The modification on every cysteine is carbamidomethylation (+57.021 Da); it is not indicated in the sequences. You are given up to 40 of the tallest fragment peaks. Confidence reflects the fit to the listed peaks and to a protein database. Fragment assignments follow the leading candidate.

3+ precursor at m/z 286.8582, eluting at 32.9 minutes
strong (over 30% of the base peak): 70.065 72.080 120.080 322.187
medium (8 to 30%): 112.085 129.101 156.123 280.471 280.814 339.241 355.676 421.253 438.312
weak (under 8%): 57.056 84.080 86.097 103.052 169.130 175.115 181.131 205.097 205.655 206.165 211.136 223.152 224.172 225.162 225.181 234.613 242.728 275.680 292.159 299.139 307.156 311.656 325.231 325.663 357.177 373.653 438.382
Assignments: {"322.187": "y2 +FR", "421.253": "y3 +V", "211.136": "y3 2+", "339.241": "b3 +KIP", "438.312": "b4 +V", "224.172": "b2-H2O", "225.162": "b2-NH3", "70.065": "imm(P)", "72.080": "imm(V)", "84.080": "imm(K-NH3)", "86.097": "imm(L/I)", "120.080": "imm(F)"}
Ranked matches:
1. KIPVVFR	0.50
Measured neutral mass: 857.553 Da

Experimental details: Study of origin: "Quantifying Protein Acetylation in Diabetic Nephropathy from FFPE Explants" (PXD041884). Organism(s): Homo sapiens. Recorded for this sample: material: kidney explant tissue (formalin-fixed paraffin-embedded); clinical group: diabetic kidney disease. Digested with trypsin. Acquired on 6550 iFunnel Q-TOF LC/MS with CID.